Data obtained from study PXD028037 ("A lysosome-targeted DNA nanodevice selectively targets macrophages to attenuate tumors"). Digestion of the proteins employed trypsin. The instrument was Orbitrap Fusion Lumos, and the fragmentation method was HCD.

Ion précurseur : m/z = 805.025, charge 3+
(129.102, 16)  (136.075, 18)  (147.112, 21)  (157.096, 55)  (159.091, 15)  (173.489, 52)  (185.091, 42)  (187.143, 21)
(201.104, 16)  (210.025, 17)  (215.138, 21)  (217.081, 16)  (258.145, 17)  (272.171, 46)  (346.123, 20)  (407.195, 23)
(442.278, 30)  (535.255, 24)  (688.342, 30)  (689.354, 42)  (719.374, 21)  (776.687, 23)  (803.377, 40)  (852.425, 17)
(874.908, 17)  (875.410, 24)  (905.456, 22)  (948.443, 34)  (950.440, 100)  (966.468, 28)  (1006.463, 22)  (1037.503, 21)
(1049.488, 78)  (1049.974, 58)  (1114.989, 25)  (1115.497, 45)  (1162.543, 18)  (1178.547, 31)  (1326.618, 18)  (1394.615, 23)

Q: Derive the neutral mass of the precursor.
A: 2412.053 Da [(m/z − 1.00728) × 3].

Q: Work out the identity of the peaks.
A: 129.102 -> y1-H2O | 136.075 -> Imm-Y | 147.112 -> y1 | 157.096 -> a2 | 159.091 -> Imm-W | 185.091 -> b2 | 258.145 -> y2-H2O | 407.195 -> y3 | 535.255 -> y4 | 719.374 -> y6 | 874.908 -> y14^2 | 875.410 -> y14^2+i | 905.456 -> y7 | 948.443 -> y15^2 | 1114.989 -> y18^2 | 1115.497 -> y18^2+i | 1162.543 -> y9

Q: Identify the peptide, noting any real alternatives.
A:
* SPMSDFGTQHYEQWAIQMEK (99%)
Looks chimeric with: LTSEEVFDMDGIPR/2 at m/z 804.88, with 215.138 -> b2 | 272.171 -> y2 | 442.278 -> y4 | 688.342 -> y6 | 950.440 -> y8 | 1178.547 -> y10 | 1394.615 -> y12